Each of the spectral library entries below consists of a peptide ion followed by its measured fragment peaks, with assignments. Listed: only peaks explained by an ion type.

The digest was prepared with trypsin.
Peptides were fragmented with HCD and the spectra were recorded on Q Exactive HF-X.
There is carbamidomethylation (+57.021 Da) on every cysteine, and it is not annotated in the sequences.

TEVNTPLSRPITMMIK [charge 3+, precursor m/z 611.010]
<peaks>
[102.057,55] "E immonium"
[104.055,88] "M immonium"
[129.104,144] "y1-H2O"
[130.088,109] "y1-NH3"
[147.115,234] "y1"
[183.152,82] "internal PL-CO"
[188.105,52] "internal NT-CO"
[201.126,56] "internal LS"
[203.105,837] "a2"
[211.147,42] "internal PL"
[213.090,46] "b2-H2O"
[214.122,114] "internal VN"
[216.101,61] "internal NT"
[231.101,1000] "b2"
[260.200,133] "y2"
[315.171,59] "internal VNT"
[330.171,77] "b3"
[391.244,49] "y3"
[623.331,31] "y5"
[643.879,465] "y11²⁺"
[685.394,35] "y12-H2O²⁺"
[694.404,218] "y12²⁺"
[742.419,83] "y13-H2O²⁺"
[742.915,102] "y13-NH3²⁺"
[751.425,463] "y13²⁺"
[791.956,57] "y14-H2O²⁺"
[792.450,95] "y14-NH3²⁺"
[800.960,627] "y14²⁺"
[833.472,36] "y7"
[865.482,64] "y15²⁺"
[1286.752,80] "y11"
</peaks>
Certainty: almost certain, 99%

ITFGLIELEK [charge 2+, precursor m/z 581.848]
<peaks>
[120.083,806] "F immonium"
[129.104,296] "y1-H2O"
[130.088,187] "y1-NH3"
[147.115,348] "y1"
[187.147,939] "a2"
[197.131,221] "b2-H2O"
[215.142,589] "b2"
[318.187,104] "internal FGL"
[389.246,198] "y3"
[518.289,247] "y4"
[631.376,304] "y5"
[744.459,171] "y6"
[801.483,697] "y7"
[948.553,1000] "y8"
[1049.602,443] "y9"
</peaks>
Certainty: almost certain, 99%

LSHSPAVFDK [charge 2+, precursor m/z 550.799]
<peaks>
[110.073,514] "H immonium"
[120.083,106] "F immonium"
[129.104,1000] "y1-H2O"
[130.088,200] "y1-NH3"
[147.115,317] "y1"
[173.131,76] "a2"
[201.126,82] "b2"
[262.143,160] "y2"
[268.168,49] "internal PAV"
[312.134,54] "internal SHS"
[320.176,122] "b3-H2O"
[338.188,138] "b3"
[409.214,168] "y3"
[425.220,111] "b4"
[441.734,225] "y8-H2O²⁺"
[450.739,377] "y8²⁺"
[485.245,112] "y9-H2O²⁺"
[494.252,240] "y9²⁺"
[508.286,58] "y4"
[530.268,64] "internal PAVFD"
[541.791,139] "precursor-H2O²⁺"
[676.376,388] "y6"
[692.382,49] "b7"
[763.410,327] "y7"
[900.468,58] "y8"
</peaks>
Certainty: almost certain, 99%